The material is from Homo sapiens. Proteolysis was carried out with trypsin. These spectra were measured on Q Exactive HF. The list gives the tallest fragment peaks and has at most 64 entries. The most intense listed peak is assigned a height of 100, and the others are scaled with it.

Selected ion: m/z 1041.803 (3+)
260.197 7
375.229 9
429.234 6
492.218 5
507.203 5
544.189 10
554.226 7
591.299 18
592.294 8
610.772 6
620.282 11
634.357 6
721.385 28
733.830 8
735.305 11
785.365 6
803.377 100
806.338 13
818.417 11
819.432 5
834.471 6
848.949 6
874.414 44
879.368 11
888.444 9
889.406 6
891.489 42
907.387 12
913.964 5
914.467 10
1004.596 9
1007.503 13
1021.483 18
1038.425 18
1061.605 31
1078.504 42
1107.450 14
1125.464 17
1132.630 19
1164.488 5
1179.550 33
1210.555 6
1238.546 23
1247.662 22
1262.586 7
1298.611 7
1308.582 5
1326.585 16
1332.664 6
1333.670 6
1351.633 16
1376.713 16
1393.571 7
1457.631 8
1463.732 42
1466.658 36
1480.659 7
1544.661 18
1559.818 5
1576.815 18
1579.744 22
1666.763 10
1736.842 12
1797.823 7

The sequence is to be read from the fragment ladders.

The neutral mass is 3122.387 Da for the 3+ precursor at m/z 1041.803.

Reading the y ions from the C-terminus, with water plus a proton (19.018) as the start:
y2 260.197: +241.179 = possibly K + L/I (order not shown)
y3 375.229: +115.032 = D
y5 591.299: +216.070 = possibly D + T, or E + S (order not shown)
y7 803.377: +212.078 = possibly D + P (order not shown)
y8 874.414: +71.037 = A
y9 1021.483: +147.069 = F
y10 1078.504: +57.021 = G
y11 1179.550: +101.046 = T
y12 1326.585: +147.035 = M(+15.99)
y13 1457.631: +131.046 = M
y14 1544.661: +87.030 = S
Last y -> MH+ (whole peptide): 1578.73 = an unresolved gap

b-ion series, N-terminus onward, starting at 1.007 (a proton):
b? 492.218: +491.211 = an unresolved gap
b? 620.282: +128.064 = Q
b? 735.305: +115.023 = D
b? 806.338: +71.033 = A
b? 907.387: +101.049 = T
b? 1038.425: +131.038 = M
b? 1125.464: +87.039 = S
b? 1238.546: +113.082 = L/I
b? 1351.633: +113.087 = L/I
b? 1466.658: +115.025 = D
b? 1579.744: +113.086 = L/I
b? 1666.763: +87.019 = S
b? 1797.823: +131.060 = M

From these steps alone: {491.211}QDATMSLLDLSMM(+15.99)TGFA{212.078}{216.070}D{241.179}. Mass does not tell L from I, so L stands for either.

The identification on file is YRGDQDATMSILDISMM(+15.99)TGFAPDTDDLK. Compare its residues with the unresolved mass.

491.211: YRGD, 491.213 by calculation
212.078: PD, 212.080 by calculation
216.070: TD, 216.075 by calculation
241.179: LK, 241.179 by calculation
Calculated mass 3122.388 Da; observed 3122.387 Da.

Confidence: 0.99
Ions assigned: 803.38 [y7] | 874.41 [y8] | 1078.50 [y10] | 1466.66 [b13] | 1179.55 [y11] | 1238.55 [b11] | 1579.74 [b14] | 1038.43 [b9] | 1021.48 [y9] | 1544.66 [y14] | 591.30 [y5] | 1125.46 [b10] | 1326.59 [y12] | 1351.63 [b12] | 1107.45 [b10-H2O] | 806.34 [b7] | 907.39 [b8] | 735.31 [b6] | 620.28 [b5] | 544.19 [int(PDTDD)] | 1666.76 [b15] | 375.23 [y3] | 1457.63 [y13] | 733.83 [b13++] | 1797.82 [b16] | 1480.66 [y27++] | 554.23 [b10-H2O++] | 1262.59 [y12-CH4SO] | 260.20 [y2] | 1210.56 [a11] | 785.37 [y7-H2O] | 429.23 [int(SILD)] | 610.77 [b11-H2O++] | 492.22 [b4] | 1308.58 [y12-H2O]
Apparently also in the isolation window: AGAFC(+57.02)LSEDAGLGISSTASLR (2+), giving 507.20 [b5] | 721.39 [y7] | 834.47 [y8] | 891.49 [y9] | 1132.63 [y12] | 1247.66 [y13] | 1463.73 [y15] | 1576.82 [y16] | 1736.84 [y17]